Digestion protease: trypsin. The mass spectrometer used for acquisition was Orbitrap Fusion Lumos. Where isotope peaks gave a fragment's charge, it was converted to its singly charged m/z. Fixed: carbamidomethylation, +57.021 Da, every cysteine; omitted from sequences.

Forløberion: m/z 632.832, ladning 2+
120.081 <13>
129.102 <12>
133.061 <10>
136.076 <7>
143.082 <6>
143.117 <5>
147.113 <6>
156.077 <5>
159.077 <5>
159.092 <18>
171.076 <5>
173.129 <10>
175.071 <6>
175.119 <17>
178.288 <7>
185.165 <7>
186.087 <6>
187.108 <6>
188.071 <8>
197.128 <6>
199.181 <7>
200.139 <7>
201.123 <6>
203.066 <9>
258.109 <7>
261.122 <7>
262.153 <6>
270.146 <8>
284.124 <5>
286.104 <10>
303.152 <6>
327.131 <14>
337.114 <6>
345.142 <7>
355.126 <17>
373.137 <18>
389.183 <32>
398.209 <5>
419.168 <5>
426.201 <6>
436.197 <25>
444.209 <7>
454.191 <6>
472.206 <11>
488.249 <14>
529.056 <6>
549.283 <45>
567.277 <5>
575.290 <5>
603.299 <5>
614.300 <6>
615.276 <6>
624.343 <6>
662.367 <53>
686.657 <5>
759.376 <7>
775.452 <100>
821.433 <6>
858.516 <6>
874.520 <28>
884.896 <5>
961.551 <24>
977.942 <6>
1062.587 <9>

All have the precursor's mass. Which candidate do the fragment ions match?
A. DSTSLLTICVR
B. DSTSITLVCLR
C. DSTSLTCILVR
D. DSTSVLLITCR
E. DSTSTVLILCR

Option D.

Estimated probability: 99%
Marked peaks: a2 175.071, y1 175.119, int(SV) 187.108, b2 203.066, b3-18 286.104, b4-18 373.137, y3-17 419.168, y3 436.197, b5-18 472.206, y4 549.283, b6 603.299, y5 662.367, y6 775.452, y7 874.520, y8 961.551, y9 1062.587